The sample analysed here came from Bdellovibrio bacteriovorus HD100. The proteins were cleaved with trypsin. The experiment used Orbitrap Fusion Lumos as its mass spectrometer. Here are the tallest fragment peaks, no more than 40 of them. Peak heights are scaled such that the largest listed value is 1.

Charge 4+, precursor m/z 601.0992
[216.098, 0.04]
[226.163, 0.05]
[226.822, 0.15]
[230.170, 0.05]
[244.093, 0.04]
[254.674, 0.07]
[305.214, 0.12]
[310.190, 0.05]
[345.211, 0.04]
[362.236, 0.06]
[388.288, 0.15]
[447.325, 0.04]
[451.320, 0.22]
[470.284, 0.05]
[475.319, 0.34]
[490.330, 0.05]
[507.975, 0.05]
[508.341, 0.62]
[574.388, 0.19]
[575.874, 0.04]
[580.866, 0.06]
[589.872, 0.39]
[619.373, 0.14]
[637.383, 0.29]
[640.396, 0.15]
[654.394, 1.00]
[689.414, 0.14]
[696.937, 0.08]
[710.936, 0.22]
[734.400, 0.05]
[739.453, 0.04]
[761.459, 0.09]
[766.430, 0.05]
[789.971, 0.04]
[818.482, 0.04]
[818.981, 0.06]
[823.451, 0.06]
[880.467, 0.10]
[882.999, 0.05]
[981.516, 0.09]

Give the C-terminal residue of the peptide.
K = lysine.

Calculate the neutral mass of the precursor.
The value is 2400.368 Da, the product of (m/z − 1.00728) and 4.

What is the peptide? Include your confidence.
[+304.2071]-GLVDGK[+304.2071]EITGGEEGK[+304.2071]
Probability correct: 99%
Not ruled out: none

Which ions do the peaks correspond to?
internal TGG 216.098; y1++ 226.163; internal GGE 244.093; y2++ 254.674; whole tag 305.214; y3-H2O++ 310.190; b1 362.236; a2 447.325; y1 451.320; b2 475.319; y2-H2O 490.330; y2 508.341; b3 574.388; b6-H2O++ 580.866; b6++ 589.872; y3-H2O 619.373; y3 637.383; b7++ 654.394; b4 689.414; b8++ 710.936; internal DGK[+304.2071]E 734.400; b9++ 761.459; y4 766.430; b10++ 789.971; b11++ 818.482; b11++ iso1 818.981; y5 823.451; y6 880.467; b12++ 882.999; y7 981.516

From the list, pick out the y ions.
y1, y2, y3, y4, y5, y6 and y7.

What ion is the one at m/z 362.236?
Peak m/z 362.236 -> b1: the first residue (G), charge 1+.

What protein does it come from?
Flagellar hook protein FlgE (flgE, Q6MHY9), residues 219 to 233.

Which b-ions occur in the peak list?
b1, b2, b3, b4, b6, b7, b8, b9, b10, b11 and b12.